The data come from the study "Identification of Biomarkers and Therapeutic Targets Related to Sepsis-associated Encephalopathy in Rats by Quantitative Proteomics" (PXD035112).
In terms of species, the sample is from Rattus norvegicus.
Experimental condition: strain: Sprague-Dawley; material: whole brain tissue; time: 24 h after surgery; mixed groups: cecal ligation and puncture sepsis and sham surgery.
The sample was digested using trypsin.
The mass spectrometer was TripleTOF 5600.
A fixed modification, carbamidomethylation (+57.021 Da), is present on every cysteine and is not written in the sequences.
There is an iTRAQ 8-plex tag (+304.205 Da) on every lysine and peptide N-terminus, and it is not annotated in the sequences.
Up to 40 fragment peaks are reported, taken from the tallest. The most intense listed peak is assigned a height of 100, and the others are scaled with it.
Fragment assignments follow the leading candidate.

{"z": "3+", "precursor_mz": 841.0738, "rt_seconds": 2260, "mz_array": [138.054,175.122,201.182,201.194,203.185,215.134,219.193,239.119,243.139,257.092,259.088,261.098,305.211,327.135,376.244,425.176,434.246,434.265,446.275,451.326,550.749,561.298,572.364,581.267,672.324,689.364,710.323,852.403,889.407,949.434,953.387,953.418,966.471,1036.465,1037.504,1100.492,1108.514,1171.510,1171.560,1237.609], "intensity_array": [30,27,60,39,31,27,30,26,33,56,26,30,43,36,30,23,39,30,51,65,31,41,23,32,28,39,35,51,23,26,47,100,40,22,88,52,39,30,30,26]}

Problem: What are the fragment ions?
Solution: y(1) +R = 175.122; y(4) +TIG = 446.275; y(5) +D = 561.298; y(6) +Q = 689.364; y(8) +NY = 966.471; y(9) +A = 1037.504; b(3) +EM(ox)E = 710.323; b(5) +EN = 953.418; b(6) +F = 1100.492; b(7) +A = 1171.510; y(6)-17 = 672.324; y(8)-17 = 949.434; intact tag = 305.211

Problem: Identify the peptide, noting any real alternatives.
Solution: EM(ox)EENFALEAANYQDTIGR
Estimated probability: 0.99

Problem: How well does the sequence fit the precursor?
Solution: The calculated m/z equals 841.0655; accordingly, the error equals +9.9 ppm.

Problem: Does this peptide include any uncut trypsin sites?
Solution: There are none.